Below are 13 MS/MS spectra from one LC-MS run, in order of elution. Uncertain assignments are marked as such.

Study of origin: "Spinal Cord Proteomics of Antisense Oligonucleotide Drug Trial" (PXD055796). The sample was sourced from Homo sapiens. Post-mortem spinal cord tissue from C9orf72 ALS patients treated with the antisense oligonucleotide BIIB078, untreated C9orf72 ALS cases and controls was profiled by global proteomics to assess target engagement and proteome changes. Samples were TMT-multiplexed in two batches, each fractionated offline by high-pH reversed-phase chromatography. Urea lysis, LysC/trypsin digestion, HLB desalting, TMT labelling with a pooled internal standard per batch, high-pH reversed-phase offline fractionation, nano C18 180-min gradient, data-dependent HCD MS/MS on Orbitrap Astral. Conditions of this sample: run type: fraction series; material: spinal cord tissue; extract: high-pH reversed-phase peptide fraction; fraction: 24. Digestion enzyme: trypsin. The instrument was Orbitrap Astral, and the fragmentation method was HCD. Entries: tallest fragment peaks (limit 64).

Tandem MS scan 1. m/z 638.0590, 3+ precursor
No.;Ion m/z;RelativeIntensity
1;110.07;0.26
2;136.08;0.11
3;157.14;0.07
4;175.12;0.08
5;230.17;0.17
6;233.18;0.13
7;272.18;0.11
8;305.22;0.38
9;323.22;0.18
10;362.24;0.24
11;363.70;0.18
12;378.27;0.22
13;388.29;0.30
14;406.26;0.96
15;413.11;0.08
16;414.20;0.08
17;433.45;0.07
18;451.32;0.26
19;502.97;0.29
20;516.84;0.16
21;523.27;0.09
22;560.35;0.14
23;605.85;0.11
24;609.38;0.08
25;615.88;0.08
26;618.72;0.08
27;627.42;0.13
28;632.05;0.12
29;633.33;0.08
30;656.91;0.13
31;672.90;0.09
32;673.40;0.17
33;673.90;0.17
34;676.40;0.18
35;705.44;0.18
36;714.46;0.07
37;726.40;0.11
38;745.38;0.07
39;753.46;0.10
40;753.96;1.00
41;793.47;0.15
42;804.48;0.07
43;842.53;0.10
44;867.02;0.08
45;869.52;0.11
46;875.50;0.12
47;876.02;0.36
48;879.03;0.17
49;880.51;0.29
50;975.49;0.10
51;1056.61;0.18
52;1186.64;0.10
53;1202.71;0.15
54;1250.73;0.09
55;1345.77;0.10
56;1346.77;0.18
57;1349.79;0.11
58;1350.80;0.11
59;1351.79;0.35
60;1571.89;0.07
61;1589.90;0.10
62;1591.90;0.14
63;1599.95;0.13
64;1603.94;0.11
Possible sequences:
* [TMTpro]-TPPK[TMTpro]SPSSAK[TMTpro]: 0.99
Mass error: -3.1 ppm; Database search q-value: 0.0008; Measured neutral mass: 1911.155 Da; Order not fixed by the main ion series: P6-S7, S8-A9
Matched peaks: 305.22 [tag ion] | 378.27 [a(1)] | 406.26 [b(1)] | 451.32 [y(1)] | 502.97 [y(9)+++] | 516.84 [b(4)++] | 560.35 [b(5)++] | 609.38 [y(3)] | 627.42 [int PPK[TMTpro]] | 632.05 [p-H2O+++] | 656.91 [y(7)++] | 705.44 [y(8)++] | 753.96 [y(9)++] | 793.47 [y(5)] | 880.51 [y(6)]

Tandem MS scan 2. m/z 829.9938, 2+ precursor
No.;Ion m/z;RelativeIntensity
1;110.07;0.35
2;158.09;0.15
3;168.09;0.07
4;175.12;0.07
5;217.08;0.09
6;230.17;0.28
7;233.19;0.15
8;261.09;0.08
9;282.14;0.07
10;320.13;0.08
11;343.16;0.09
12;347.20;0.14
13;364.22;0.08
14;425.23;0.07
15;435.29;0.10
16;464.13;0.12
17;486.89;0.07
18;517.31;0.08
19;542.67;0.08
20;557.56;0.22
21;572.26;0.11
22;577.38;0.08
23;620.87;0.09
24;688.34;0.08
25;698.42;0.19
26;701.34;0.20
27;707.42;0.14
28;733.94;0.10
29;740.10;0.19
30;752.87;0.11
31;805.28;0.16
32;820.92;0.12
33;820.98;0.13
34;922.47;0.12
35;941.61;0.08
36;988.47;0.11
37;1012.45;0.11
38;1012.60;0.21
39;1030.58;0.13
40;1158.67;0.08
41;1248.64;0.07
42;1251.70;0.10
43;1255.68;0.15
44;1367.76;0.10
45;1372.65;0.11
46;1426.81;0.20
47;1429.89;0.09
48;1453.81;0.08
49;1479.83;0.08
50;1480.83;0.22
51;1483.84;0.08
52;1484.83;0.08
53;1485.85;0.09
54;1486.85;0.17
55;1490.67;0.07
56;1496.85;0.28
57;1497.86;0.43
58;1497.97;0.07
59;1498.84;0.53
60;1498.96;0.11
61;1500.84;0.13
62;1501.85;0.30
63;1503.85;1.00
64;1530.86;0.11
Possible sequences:
* [TMTpro]-K[TMTpro]GFNSVATAR: 0.90
Mass error: -1.8 ppm; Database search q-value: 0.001; Measured neutral mass: 1657.973 Da; Order not fixed by the main ion series: G2-F3, N4-S5, V6-A7
Matched peaks: 158.09 [y(1)-NH3] | 175.12 [y(1)] | 347.20 [y(3)] | 517.31 [y(5)] | 698.42 [b(8)-H2O++] | 707.42 [b(8)++] | 733.94 [b(9)-H2O++] | 820.98 [p-H2O++] | 922.47 [y(9)] | 941.61 [b(3)]

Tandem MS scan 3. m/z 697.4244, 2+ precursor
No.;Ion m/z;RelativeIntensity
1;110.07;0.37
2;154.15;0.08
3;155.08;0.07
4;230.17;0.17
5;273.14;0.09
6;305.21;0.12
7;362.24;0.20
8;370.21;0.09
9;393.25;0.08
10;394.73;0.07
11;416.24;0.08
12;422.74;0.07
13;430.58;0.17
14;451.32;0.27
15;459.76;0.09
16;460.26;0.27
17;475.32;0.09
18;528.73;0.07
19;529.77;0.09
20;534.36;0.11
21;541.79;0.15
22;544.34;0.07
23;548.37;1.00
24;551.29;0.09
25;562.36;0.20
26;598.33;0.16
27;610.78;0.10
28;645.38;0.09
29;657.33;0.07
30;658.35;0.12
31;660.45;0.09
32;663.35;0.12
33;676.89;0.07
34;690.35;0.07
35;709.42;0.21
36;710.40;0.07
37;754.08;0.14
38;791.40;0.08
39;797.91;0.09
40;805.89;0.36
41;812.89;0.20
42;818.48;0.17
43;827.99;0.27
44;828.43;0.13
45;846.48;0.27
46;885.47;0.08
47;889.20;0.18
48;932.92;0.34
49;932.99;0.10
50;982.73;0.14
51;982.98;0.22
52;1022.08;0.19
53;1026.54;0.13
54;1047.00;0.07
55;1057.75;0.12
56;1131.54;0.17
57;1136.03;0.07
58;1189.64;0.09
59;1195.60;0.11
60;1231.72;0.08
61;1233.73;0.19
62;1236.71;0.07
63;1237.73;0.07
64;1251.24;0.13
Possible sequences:
* [TMTpro]-GLSFHPK[TMTpro]: 0.95
Mass error: -2.3 ppm; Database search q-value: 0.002; Measured neutral mass: 1392.834 Da; Order not fixed by the main ion series: none
Matched peaks: 110.07 [Imm-H] | 305.21 [tag ion] | 362.24 [b(1)] | 451.32 [y(1)] | 475.32 [b(2)] | 534.36 [a(3)] | 544.34 [b(3)-H2O] | 548.37 [y(2)] | 562.36 [b(3)] | 709.42 [b(4)] | 818.48 [a(5)] | 846.48 [b(5)]

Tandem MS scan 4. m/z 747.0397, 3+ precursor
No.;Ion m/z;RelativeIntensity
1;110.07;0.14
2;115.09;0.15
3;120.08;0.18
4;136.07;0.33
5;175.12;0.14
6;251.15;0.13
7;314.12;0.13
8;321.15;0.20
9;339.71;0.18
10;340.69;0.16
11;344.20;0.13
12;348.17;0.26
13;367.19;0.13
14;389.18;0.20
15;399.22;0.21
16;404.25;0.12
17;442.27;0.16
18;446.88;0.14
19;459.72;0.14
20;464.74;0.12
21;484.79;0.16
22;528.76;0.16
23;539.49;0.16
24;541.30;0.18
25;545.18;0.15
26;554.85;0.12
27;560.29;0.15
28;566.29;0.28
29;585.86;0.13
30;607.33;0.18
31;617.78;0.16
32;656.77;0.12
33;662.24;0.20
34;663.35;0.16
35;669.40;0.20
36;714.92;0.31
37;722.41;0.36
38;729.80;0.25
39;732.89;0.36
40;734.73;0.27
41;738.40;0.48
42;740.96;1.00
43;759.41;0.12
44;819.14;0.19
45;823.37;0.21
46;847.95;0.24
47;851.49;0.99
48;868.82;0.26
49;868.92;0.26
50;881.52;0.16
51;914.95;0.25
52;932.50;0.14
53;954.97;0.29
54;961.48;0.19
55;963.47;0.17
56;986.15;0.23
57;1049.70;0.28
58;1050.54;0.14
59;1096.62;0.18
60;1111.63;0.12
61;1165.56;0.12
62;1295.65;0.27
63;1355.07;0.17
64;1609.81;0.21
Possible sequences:
* [TMTpro]-GGM[Oxidation]PC[Carbamidomethyl]M[Oxidation]GTFLLHQGIQR: 0.90
Mass error: -2.7 ppm; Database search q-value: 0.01; Measured neutral mass: 2238.097 Da; Order not fixed by the main ion series: G1-M3, M6-T8, F9-L10, H12-Q16
Matched peaks: 110.07 [Imm-H] | 120.08 [Imm-F] | 175.12 [y(1)] | 566.29 [b(3)] | 663.35 [b(4)] | 738.40 [y(6)] | 823.37 [b(5)] | 851.49 [y(7)] | 1111.63 [y(9)]

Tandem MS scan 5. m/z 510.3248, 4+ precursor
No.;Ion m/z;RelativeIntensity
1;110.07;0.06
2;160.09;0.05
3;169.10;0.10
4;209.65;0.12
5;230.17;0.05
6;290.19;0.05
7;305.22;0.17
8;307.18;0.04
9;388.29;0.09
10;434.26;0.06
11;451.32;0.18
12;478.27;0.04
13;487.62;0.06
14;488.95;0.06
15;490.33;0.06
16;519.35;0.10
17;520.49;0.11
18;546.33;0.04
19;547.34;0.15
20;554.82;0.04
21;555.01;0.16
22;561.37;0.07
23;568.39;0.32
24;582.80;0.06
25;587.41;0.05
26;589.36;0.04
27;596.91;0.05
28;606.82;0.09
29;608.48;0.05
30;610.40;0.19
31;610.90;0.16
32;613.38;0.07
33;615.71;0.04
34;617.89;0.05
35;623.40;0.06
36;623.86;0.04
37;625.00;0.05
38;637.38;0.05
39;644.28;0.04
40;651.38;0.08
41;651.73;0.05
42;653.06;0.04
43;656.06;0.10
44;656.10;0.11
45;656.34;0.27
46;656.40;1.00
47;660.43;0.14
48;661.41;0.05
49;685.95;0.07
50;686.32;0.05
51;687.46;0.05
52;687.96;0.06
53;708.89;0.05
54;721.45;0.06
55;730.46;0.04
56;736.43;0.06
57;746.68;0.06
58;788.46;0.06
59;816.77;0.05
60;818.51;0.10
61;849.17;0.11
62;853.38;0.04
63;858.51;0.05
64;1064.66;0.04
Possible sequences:
* [TMTpro]-EILAGK[TMTpro]PAAQK[TMTpro]: 0.99
Mass error: -3.3 ppm; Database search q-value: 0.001; Measured neutral mass: 2037.270 Da; Order not fixed by the main ion series: A4-K6
Matched peaks: 290.19 [y(2)++] | 305.22 [tag ion] | 434.26 [b(1)] | 451.32 [y(1)] | 519.35 [a(2)] | 547.34 [b(2)] | 561.37 [y(2)-H2O] | 610.90 [b(6)++] | 660.43 [b(3)] | 721.45 [y(4)] | 730.46 [b(9)++] | 818.51 [y(5)]

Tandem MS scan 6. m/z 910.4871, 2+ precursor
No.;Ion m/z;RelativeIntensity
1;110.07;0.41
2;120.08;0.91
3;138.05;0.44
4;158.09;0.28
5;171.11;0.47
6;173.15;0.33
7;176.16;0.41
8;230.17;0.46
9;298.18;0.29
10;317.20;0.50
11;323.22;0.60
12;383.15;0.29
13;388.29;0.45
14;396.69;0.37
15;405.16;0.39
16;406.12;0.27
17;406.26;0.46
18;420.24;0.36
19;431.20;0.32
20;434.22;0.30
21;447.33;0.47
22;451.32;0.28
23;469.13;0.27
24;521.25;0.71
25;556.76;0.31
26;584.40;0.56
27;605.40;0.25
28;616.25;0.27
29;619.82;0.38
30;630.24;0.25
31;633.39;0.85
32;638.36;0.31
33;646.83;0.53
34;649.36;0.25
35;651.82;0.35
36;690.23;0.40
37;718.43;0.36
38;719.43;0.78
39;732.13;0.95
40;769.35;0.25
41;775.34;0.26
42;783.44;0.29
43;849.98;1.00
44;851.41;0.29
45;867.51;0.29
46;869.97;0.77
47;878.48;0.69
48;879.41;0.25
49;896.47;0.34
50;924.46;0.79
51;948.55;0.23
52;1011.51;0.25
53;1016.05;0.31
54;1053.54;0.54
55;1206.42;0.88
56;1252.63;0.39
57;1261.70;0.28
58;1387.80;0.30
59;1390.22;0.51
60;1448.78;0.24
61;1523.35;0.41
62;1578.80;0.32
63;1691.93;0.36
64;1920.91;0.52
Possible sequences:
* [TMTpro]-TLNC[Carbamidomethyl]MIGQM[Oxidation]K[TMTpro]: 0.90
Mass error: -3.0 ppm; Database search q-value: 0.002; Measured neutral mass: 1818.960 Da; Order not fixed by the main ion series: L2-N3, C4-M5, G7-M9
Matched peaks: 406.26 [b(1)] | 451.32 [y(1)] | 605.40 [a(3)] | 633.39 [b(3)] | 783.44 [y(4)] | 896.47 [a(5)] | 924.46 [b(5)]

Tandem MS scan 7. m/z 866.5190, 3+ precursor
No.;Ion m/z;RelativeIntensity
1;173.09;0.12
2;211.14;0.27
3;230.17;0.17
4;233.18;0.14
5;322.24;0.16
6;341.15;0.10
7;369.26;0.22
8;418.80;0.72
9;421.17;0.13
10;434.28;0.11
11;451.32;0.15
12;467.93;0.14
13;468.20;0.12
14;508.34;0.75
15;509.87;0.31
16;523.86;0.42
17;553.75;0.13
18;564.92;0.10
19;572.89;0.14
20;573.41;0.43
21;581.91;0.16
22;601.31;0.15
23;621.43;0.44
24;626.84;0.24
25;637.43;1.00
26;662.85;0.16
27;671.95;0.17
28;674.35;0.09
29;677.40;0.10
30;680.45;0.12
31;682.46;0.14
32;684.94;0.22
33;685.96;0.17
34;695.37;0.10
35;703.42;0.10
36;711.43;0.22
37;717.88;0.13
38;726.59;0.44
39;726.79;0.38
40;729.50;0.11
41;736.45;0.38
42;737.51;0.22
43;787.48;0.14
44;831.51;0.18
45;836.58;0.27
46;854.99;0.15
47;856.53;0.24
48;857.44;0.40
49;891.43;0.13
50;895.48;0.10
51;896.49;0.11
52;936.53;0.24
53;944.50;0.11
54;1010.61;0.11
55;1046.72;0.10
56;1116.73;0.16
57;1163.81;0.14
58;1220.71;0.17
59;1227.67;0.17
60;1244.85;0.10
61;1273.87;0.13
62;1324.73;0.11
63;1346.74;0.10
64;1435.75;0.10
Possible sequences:
* [TMTpro]-K[TMTpro]VPIVQPSFGAEDLGK[TMTpro]: 0.99
Mass error: -2.2 ppm; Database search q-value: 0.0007; Measured neutral mass: 2596.535 Da; Order not fixed by the main ion series: P3-I4, S8-G10, A11-E12
Matched peaks: 211.14 [int PI] | 369.26 [b(1)++] | 418.80 [b(2)++] | 451.32 [y(1)] | 508.34 [y(2)] | 523.86 [b(4)++] | 573.41 [b(5)++] | 621.43 [y(3)] | 637.43 [b(6)++] | 662.85 [y(10)++] | 685.96 [b(7)++] | 717.88 [y(11)-H2O++] | 736.45 [y(4)] | 737.51 [b(1)] | 831.51 [b(10)++] | 836.58 [b(2)] | 936.53 [y(6)] | 1046.72 [b(4)] | 1227.67 [y(9)] | 1273.87 [b(6)] | 1324.73 [y(10)] | 1435.75 [y(11)-NH3]

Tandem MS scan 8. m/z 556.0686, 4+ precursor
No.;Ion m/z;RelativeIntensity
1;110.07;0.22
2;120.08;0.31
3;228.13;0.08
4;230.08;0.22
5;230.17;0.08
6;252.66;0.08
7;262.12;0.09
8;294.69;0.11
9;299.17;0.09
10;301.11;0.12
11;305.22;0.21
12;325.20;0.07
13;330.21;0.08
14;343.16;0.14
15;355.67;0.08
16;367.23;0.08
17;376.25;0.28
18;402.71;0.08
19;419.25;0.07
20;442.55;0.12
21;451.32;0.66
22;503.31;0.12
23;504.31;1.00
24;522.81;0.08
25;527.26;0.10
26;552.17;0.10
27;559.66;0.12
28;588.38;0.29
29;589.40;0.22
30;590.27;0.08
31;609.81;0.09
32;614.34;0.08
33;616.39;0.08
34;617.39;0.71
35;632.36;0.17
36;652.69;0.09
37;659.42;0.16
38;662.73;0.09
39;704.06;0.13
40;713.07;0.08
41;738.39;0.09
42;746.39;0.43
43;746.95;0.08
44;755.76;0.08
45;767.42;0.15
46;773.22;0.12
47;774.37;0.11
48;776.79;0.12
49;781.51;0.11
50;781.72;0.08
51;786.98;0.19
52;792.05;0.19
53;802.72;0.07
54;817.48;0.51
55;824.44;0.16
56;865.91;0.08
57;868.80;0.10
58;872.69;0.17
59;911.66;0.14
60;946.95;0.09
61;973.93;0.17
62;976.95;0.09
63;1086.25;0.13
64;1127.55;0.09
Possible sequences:
* [TMTpro]-AQIINDAFNLASAHK[TMTpro]: 0.99
Mass error: -2.7 ppm; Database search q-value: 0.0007; Measured neutral mass: 2220.245 Da; Order not fixed by the main ion series: N5-F8, N9-L10, A11-S12
Matched peaks: 110.07 [Imm-H] | 120.08 [Imm-F] | 228.13 [int IN] | 230.08 [int ND] | 262.12 [int FN] | 294.69 [y(2)++] | 299.17 [int NLA] | 301.11 [int NDA] | 305.22 [tag ion] | 330.21 [y(3)++] | 343.16 [int IND] | 376.25 [b(1)] | 451.32 [y(1)] | 504.31 [b(2)] | 522.81 [y(7)++] | 588.38 [y(2)] | 589.40 [a(3)] | 617.39 [b(3)] | 659.42 [y(3)] | 746.39 [y(11)++] | 817.48 [y(5)]

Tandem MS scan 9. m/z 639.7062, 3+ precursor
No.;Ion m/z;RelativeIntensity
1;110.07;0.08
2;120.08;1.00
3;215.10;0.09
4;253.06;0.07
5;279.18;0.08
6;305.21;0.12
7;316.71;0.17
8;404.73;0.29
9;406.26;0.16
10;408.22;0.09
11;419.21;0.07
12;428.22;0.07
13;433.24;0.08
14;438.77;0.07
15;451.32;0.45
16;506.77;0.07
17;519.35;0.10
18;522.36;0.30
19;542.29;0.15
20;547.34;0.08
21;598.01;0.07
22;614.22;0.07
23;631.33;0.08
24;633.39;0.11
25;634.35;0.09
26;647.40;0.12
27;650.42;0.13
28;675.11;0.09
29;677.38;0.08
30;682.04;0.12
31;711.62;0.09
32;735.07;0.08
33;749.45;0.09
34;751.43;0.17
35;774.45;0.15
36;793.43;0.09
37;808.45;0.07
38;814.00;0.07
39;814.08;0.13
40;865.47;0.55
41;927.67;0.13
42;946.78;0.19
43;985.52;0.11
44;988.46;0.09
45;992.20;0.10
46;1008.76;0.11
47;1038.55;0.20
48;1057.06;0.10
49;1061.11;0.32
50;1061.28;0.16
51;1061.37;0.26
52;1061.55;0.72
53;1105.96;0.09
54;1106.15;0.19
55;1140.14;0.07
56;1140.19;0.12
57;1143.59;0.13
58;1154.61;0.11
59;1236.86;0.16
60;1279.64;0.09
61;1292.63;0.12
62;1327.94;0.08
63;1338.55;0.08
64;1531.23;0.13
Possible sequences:
* [TMTpro]-FGELGGFAAIQAK[TMTpro]: 0.99
Mass error: -2.6 ppm; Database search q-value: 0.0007; Measured neutral mass: 1916.097 Da; Order not fixed by the main ion series: F1-L4, F7-A9, I10-Q11
Matched peaks: 120.08 [Imm-F] | 305.21 [tag ion] | 451.32 [y(1)] | 522.36 [y(2)] | 633.39 [y(3)-NH3] | 751.43 [b(4)] | 808.45 [b(5)] | 865.47 [b(6)] | 1154.61 [b(9)]

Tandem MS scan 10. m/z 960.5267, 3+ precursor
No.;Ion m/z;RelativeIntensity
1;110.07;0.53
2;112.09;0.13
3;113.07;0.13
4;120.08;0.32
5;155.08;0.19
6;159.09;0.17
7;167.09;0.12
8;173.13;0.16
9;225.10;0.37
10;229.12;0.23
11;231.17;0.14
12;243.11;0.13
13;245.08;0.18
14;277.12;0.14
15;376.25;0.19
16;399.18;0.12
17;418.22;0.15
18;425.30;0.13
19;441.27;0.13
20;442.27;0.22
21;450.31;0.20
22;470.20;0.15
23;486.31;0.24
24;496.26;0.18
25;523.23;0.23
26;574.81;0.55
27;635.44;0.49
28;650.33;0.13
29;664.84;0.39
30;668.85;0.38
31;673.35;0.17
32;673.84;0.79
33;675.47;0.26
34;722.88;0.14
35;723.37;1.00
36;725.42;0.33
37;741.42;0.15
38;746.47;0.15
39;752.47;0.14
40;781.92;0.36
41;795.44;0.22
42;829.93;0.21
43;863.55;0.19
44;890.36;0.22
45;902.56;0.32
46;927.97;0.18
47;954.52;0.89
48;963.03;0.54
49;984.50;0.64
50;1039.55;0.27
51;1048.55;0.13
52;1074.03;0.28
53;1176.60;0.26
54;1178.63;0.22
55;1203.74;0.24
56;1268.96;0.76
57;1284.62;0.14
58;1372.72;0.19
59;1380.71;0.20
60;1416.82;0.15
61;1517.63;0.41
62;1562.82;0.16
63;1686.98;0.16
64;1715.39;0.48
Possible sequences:
* [TMTpro]-ASYVAWGHSTVVNPWGEVLAK[TMTpro]: 0.90
Mass error: -1.5 ppm; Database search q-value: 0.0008; Measured neutral mass: 2878.558 Da; Order not fixed by the main ion series: S2-V4, A5-G7, S9-V11, N13-G16, E17-V18, L19-K21
Matched peaks: 110.07 [Imm-H] | 159.09 [Imm-W] | 376.25 [b(1)] | 470.20 [int PWGE] | 635.44 [y(3)] | 673.84 [b(10)-H2O++] | 723.37 [b(11)-H2O++] | 725.42 [b(4)] | 781.92 [b(12)++] | 829.93 [b(13)-H2O++] | 863.55 [y(5)] | 902.56 [y(6)-H2O] | 954.52 [p-H2O+++] | 1039.55 [b(7)] | 1176.60 [b(8)] | 1416.82 [y(10)] | 1562.82 [b(12)]

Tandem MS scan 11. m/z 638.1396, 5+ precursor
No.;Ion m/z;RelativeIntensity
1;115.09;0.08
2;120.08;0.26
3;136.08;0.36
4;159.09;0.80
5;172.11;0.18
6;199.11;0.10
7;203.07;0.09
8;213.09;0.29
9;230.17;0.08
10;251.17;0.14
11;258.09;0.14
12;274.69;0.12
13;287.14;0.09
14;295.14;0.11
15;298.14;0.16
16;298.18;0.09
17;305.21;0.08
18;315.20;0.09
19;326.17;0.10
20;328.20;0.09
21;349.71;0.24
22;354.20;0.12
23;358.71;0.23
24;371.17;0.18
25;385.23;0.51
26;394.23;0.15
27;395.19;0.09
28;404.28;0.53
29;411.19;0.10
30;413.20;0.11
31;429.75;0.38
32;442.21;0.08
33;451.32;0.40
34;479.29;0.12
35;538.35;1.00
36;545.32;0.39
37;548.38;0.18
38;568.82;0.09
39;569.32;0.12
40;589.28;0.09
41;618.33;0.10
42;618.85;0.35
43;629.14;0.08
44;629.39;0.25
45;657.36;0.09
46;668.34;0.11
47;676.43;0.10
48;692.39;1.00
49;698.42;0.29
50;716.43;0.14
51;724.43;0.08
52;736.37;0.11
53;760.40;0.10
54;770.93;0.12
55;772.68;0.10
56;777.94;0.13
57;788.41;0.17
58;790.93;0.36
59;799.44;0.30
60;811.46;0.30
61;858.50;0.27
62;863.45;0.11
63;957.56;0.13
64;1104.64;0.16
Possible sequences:
* [TMTpro]-VPAGSAAVFPC[Carbamidomethyl]IASGYPTPDISWSK[TMTpro]: 0.90
Mass error: -3.1 ppm; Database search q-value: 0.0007; Measured neutral mass: 3185.662 Da; Order not fixed by the main ion series: P2-G4, P10-T18, P19-I21
Matched peaks: 120.08 [Imm-F] | 136.08 [Imm-Y] | 159.09 [Imm-W] | 287.14 [int AGSA] | 305.21 [tag ion] | 326.17 [int PDI] | 354.20 [y(3)-NH3++] | 371.17 [int PC[Carbamidomethyl]I] | 404.28 [b(1)] | 411.19 [int PTPD] | 413.20 [int PDIS] | 442.21 [int PC[Carbamidomethyl]IA] | 451.32 [y(1)] | 538.35 [y(2)] | 568.82 [y(7)++] | 569.32 [y(7)++ 13C] | 629.39 [b(4)] | 698.42 [b(5)-H2O] | 716.43 [b(5)] | 724.43 [y(3)] | 811.46 [y(4)] | 858.50 [b(7)] | 957.56 [b(8)] | 1104.64 [b(9)]

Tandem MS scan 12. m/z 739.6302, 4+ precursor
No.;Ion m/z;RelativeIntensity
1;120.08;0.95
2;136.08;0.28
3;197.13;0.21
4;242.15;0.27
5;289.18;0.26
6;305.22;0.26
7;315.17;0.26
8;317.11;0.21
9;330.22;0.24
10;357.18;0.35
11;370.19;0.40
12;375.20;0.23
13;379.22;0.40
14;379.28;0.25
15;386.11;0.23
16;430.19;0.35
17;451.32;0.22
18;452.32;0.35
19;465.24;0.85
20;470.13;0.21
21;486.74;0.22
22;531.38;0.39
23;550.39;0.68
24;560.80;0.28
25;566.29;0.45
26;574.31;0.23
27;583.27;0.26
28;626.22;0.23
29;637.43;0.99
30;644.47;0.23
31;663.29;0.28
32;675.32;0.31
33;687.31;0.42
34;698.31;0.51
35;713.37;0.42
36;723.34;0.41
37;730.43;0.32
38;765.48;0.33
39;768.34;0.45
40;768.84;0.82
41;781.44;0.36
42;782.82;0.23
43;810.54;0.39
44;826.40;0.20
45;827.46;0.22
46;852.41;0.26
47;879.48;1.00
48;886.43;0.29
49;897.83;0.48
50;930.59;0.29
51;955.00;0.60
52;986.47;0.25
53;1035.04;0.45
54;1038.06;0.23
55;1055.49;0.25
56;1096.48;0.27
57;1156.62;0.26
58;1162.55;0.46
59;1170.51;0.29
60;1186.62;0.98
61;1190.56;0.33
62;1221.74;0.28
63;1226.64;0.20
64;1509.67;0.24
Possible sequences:
* [TMTpro]-C[Carbamidomethyl]TFC[Carbamidomethyl]IC[Carbamidomethyl]QNFLNSDLLQSVK[TMTpro]: 0.90
Mass error: -1.1 ppm; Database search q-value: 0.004; Measured neutral mass: 2954.492 Da; Order not fixed by the main ion series: C4-I5, C6-L15
Matched peaks: 120.08 [Imm-F] | 317.11 [int NSD] | 375.20 [int NFL] | 430.19 [int LNSD] | 451.32 [y(1)] | 465.24 [b(1)] | 550.39 [y(2)] | 566.29 [b(2)] | 637.43 [y(3)] | 713.37 [b(3)] | 765.48 [y(4)] | 986.47 [b(5)] | 1186.62 [y(17)-H2O++]

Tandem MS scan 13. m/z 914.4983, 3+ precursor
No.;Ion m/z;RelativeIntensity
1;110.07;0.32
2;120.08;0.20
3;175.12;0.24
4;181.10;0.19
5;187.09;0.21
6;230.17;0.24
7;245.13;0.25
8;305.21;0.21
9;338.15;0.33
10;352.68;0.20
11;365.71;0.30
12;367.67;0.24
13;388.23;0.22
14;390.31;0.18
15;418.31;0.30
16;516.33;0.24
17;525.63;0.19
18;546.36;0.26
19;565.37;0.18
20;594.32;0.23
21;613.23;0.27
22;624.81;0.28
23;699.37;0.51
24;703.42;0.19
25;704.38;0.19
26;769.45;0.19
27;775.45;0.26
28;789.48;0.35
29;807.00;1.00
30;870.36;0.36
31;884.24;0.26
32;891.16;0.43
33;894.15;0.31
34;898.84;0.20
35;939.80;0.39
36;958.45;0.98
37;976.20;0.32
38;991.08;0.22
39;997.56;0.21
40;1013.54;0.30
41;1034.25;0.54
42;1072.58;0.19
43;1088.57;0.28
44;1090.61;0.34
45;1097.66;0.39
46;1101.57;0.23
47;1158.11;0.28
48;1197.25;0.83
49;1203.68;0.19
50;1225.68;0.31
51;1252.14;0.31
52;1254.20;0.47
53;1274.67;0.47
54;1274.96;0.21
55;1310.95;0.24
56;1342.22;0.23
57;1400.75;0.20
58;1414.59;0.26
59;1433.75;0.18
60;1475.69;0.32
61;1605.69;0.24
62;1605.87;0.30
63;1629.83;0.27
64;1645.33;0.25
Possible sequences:
* [TMTpro]-ILEDLDSLGVLIC[Carbamidomethyl]YMHNK[TMTpro]: 0.65
Measured neutral mass: 2740.473 Da
Matched peaks: 110.07 [Imm-H] | 390.31 [a(1)] | 418.31 [b(1)] | 565.37 [y(2)] | 775.45 [b(4)] | 1072.58 [b(7)-H2O] | 1090.61 [b(7)] | 1203.68 [b(8)]